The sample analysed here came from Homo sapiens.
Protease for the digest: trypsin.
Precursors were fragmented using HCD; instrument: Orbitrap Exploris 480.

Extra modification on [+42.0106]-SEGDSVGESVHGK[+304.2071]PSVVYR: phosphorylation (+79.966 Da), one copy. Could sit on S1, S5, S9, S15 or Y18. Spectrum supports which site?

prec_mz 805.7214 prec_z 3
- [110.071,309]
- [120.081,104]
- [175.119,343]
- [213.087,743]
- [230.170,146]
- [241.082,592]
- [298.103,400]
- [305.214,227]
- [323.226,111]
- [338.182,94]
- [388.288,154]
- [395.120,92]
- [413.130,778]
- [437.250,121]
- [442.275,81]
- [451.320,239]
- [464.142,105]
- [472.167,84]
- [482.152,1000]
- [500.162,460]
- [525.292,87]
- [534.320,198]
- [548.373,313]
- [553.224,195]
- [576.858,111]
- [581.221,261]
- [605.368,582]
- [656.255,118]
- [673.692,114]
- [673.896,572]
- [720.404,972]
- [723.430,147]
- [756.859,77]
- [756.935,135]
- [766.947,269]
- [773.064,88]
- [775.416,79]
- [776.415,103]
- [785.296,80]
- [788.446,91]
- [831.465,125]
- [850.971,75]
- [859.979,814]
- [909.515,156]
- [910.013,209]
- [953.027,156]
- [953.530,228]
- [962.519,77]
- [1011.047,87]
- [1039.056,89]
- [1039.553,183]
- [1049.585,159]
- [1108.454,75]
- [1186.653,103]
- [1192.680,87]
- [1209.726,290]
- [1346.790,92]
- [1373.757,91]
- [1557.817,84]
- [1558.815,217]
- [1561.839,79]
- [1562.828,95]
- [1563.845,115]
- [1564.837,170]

site: S1 | peptide: [+42.0106]-S[+79.9663]EGDSVGESVHGK[+304.2071]PSVVYR. A modification at S1 accounts for y15^2+ at 953.027 and y17^2+ at 1039.056, whereas one at S5 does not. The ions y11^2+ at 766.947, y13^2+ at 859.979 and y15^2+ at 953.027 fit S1 and not S9. Evidence: y8^2+ at 605.368, y6 at 720.404 and y13^2+ at 859.979. Fits S1. Does not fit S15.

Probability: 99%
Matched peaks:
y1 175.119
y2 338.182
y3 437.250
y6 720.404
y7^2+ 576.858
y8 1209.726
y8^2+ 605.368
y9 1346.790
y9^2+ 673.896
y10^2+ 723.430
y11^2+ 766.947
y12^2+ 831.465
y13^2+ 859.979
y14^2+ 909.515
y15^2+ 953.027
y17^2+ 1039.056
y13-18^2+ 850.971
b2-98 241.082
b3-98 298.103
b4-98 413.130
b5-98 500.162
b7-98 656.255
b8-98 785.296
b11-98 1108.454
prec-98^3+ 773.064
imm H 110.071
cleaved tag 305.214
y14^2+ isotope 910.013
y15^2+ isotope 953.530
y17^2+ isotope 1039.553